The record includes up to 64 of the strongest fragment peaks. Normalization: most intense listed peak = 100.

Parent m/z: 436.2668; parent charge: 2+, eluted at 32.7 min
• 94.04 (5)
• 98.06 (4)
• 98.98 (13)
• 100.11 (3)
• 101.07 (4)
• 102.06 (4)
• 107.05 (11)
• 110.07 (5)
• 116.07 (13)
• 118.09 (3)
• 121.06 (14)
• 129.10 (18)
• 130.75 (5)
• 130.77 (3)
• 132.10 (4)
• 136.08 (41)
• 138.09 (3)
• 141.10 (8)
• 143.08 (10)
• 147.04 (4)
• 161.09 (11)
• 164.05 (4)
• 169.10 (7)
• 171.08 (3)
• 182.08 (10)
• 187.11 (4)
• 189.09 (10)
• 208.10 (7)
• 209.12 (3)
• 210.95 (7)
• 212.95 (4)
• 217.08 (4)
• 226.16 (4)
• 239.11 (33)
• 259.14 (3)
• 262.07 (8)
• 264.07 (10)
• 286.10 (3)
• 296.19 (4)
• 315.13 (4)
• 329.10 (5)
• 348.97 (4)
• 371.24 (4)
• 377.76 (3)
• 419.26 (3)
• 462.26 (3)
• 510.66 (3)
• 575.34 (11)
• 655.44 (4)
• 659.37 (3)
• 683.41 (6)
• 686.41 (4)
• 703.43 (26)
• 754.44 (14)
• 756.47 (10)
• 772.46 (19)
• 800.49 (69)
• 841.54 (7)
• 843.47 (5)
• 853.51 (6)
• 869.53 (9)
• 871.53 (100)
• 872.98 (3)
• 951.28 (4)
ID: APKLKTDV
Confidence: 99%
Modified residues: none
Elemental formula: C39H70N10O12
Monoisotopic mass: 870.5175 Da
Error: +1.8 ppm
Share of listed intensity explained: 39%
Cleavages seen: 5 of 7
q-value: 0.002
Protein: Neuroblast differentiation-associated protein AHNAK (AHNAK, Q09666)
Order not fixed by the main ion series: K5-D7
Peak annotations:
  871.53 precursor
  800.49 y7
  703.43 y6
  754.44 b7
  575.34 y5
  141.10 a2
  169.10 b2
  683.41 internal PKLKTD
  686.41 y6-NH3
  462.26 y4
  118.09 y1

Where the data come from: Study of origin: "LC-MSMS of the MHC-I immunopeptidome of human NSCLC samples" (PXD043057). This sample is of Homo sapiens origin. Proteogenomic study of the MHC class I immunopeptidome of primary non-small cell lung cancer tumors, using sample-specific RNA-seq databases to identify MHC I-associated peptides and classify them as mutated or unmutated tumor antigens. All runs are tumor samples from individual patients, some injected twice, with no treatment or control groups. Experimental condition: material: lung tumor tissue; clinical group: non-small cell lung carcinoma; extract: MHC class I immunoprecipitation (W6/32), eluted peptides. The samples were not digested with a protease. Instrument: orbitrap.